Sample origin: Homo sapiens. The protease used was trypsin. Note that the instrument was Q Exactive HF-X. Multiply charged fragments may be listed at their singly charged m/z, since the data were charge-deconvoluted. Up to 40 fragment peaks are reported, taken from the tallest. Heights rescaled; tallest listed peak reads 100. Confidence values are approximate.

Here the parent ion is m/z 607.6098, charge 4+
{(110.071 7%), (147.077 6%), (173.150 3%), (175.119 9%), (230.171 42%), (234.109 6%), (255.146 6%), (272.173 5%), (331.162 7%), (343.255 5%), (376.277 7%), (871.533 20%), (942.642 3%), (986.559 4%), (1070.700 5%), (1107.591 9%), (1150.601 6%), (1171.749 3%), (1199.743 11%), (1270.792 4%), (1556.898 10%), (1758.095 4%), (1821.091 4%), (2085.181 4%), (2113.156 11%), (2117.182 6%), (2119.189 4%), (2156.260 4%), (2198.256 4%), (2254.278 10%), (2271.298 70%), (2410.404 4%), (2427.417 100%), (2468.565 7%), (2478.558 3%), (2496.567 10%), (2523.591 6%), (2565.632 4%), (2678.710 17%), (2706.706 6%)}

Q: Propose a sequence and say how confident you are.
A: [TMT6plex]-LLK[TMT6plex]EQEIEDQK[TMT6plex]NPR (prob. 0.99)

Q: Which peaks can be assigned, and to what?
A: 175.119: y1; 230.171: tag ion; 255.146: y2-NH3; 272.173: y2; 343.255: b1; 871.533: y5; 942.642: b4; 986.559: y6; 1070.700: b5; 1171.749: a6; 1199.743: b6; 1556.898: b9; 2085.181: y13; 2156.260: b12; 2427.417: precursor